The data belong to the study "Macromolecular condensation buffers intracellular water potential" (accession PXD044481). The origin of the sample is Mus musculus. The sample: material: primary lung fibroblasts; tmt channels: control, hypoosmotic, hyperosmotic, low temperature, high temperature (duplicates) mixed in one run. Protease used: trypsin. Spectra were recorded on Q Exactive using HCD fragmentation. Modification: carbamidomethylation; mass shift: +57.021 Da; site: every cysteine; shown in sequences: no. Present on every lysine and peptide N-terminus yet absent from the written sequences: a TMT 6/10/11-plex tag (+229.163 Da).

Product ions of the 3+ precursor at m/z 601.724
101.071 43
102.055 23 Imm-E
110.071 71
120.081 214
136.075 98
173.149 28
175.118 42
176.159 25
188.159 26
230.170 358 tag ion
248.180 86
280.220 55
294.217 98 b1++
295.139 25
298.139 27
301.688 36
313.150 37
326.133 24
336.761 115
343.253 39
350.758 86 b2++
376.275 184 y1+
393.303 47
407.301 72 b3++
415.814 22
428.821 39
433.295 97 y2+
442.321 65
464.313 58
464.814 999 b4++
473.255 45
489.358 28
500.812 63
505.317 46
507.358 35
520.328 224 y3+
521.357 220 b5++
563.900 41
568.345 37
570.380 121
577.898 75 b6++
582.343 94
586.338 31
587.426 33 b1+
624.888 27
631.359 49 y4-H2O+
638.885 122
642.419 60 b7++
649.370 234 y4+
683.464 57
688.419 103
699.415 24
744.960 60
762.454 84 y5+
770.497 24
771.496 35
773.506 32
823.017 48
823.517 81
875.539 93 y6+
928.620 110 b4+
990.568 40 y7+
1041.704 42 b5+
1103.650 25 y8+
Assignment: KILDLIESGK, high, 99%
Modified residues: only the fixed ones
Formula: C74[13C]12H150N15[15N]3O22
Matched intensity: 57%
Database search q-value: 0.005
Protein's organism: Mus musculus
Observed mass: 1802.150 Da
Termini: one end was not made by the enzyme
Residues the ladder does not order: none